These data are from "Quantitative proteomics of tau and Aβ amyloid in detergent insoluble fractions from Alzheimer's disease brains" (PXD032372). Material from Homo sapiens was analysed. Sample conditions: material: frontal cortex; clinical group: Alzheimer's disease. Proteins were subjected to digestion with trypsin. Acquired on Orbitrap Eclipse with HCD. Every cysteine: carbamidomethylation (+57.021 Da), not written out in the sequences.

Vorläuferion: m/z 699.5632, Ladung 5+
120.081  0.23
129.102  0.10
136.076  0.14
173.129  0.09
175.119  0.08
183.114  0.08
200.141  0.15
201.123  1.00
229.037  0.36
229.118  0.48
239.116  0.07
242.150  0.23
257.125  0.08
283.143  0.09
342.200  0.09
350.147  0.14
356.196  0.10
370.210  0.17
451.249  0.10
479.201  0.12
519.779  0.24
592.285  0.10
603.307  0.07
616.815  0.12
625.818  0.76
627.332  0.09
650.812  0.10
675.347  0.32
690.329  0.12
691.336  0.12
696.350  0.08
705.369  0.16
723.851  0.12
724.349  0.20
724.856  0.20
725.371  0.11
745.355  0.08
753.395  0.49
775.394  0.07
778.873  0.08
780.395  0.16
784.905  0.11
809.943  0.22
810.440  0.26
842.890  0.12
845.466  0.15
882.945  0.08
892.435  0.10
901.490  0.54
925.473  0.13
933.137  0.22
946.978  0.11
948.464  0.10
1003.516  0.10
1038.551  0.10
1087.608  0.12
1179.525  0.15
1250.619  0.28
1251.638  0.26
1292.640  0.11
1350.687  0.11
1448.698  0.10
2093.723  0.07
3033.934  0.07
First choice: DLLQQVPNAHKDWVCALGVVPDHPVLLSGCR
Confidence: secure, 99%
Mods: only the fixed ones
Backbone bonds with an ion: 16 of 30
Residues whose order the peaks leave open: D1-L2, Q4-V6, N8-V14, G18-V19, P21-D22, P24-V25, S28-C30
Marked peaks: [(175.119, "y1"), (201.123, "a2"), (229.118, "b2"), (242.150, "internal LQ"), (257.125, "internal QQ"), (342.200, "b3"), (350.147, "internal PDH"), (370.210, "internal LQQ"), (451.249, "y8^2+"), (479.201, "y4"), (519.779, "y9^2+"), (592.285, "y5"), (616.815, "y11-18^2+"), (625.818, "y11^2+"), (675.347, "y12^2+"), (705.369, "y6"), (753.395, "y14^2+"), (809.943, "y15^2+"), (810.440, "y15^2+ M+1"), (845.466, "y16^2+"), (901.490, "y8"), (925.473, "y17^2+"), (933.137, "y25^3+"), (1038.551, "y9"), (1250.619, "y11"), (1350.687, "y24^2+")]